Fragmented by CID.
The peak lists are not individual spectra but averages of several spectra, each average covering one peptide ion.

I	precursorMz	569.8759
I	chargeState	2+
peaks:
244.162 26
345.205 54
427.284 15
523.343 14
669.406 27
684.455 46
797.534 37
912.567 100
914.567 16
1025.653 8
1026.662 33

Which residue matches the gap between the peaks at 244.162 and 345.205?
Gap 101.043: threonine (T), residue mass 101.048.

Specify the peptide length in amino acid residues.
Number of residues: 10.

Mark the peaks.
244.162 [y2], 345.205 [y3], 684.455 [y6], 797.534 [y7], 912.567 [y8], 1025.653 [y9]

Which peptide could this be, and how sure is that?
LLDLLILTPK
Reliability: confident

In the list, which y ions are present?
y2, y3, y6, y7, y8 and y9.